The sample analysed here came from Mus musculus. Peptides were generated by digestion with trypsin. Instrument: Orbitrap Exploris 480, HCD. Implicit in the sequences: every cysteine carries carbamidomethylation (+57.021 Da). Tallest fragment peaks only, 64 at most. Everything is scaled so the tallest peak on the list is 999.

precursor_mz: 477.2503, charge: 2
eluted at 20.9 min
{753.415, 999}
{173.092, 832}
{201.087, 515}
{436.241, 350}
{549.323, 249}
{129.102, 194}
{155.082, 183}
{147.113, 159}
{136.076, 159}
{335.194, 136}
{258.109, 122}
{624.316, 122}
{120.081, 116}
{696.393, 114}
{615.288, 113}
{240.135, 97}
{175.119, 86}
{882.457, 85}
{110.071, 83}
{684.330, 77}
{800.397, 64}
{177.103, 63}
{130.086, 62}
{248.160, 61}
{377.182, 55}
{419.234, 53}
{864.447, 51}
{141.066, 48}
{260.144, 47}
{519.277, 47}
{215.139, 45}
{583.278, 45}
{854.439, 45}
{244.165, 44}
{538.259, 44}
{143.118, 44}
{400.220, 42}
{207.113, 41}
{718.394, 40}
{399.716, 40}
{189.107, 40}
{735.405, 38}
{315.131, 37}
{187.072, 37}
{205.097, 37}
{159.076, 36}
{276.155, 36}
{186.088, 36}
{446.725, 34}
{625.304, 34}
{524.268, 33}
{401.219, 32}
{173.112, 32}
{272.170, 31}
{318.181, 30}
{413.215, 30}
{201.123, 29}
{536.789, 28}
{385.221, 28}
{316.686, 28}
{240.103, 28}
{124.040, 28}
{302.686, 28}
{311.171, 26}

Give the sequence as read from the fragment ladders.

The precursor is at m/z 477.2503, its charge is 2+, and its neutral mass is 952.486 Da.

y-ion ladder, read starting at the C-terminus, from H2O plus a proton (19.018):
y1 147.113: +128.095 = K
y2 248.160: +101.047 = T
y3 335.194: +87.034 = S
y4 436.241: +101.047 = T
y5 549.323: +113.082 = L/I
y6 696.393: +147.070 = F
y7 753.415: +57.022 = G
y8 882.457: +129.042 = E
The gap from the last y ion to the whole peptide (MH+) is 71.04, which corresponds to A

b series (read from the N-terminus; start 1.007, a proton):
b2 201.087: +200.080 = possibly A + E
b3 258.109: +57.022 = G

Record: peptide AEGFITSTK, matched; mass 952.487 Da, calculated. The steps do not tell L from I, so the letters chosen there are not shown by the ladders.

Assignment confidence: near certain
Peaks accounted for:
753.415	y7
173.092	a2
201.087	b2
436.241	y4
549.323	y5
129.102	y1-H2O
147.113	y1
335.194	y3
258.109	b3
120.081	F immonium
696.393	y6
882.457	y8
177.103	internal GF-CO
130.086	y1-NH3
248.160	y2
864.447	y8-H2O
215.139	internal IT
735.405	y7-H2O
187.072	internal EG
205.097	internal GF
159.076	internal EG-CO
318.181	internal GFI